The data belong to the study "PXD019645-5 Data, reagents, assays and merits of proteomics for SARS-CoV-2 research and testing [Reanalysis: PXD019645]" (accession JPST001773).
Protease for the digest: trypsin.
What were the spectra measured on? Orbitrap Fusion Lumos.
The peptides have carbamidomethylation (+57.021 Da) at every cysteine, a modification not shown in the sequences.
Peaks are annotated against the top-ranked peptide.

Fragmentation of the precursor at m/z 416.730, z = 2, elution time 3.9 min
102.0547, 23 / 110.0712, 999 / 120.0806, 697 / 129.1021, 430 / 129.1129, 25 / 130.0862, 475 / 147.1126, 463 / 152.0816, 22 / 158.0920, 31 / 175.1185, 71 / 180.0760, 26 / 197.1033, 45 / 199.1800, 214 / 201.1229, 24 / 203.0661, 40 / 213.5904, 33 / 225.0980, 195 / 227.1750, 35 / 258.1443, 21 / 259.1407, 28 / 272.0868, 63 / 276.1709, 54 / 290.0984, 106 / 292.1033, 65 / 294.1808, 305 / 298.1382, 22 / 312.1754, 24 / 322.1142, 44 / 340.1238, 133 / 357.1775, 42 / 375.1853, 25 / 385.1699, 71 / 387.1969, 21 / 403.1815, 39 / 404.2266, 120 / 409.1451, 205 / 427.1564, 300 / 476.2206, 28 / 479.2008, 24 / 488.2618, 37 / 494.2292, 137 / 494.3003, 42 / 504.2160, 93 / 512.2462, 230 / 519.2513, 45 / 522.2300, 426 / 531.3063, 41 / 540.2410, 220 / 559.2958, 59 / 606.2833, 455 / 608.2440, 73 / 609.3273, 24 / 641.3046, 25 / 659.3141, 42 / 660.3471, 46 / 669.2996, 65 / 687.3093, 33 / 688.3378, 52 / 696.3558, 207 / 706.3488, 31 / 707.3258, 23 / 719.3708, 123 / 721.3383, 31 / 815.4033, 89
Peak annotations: 175.1185 y1 +R | 404.2266 y3 +QT | 519.2513 y4 +D | 606.2833 y5 +S | 719.3708 y6 +L | 227.1750 b2 +LL | 158.0920 y1-NH3 | 259.1407 y2-NH3 | 387.1969 y3-NH3 | 199.1800 a2 | 129.1129 imm R
Interpretation: LLSDQTR - probable
PTMs: none | Calculated mass: 831.4450 Da | Intensity explained: 14% | Backbone bonds with an ion: 5 of 6 | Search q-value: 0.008 | Residues the ladder does not order: Q5-T6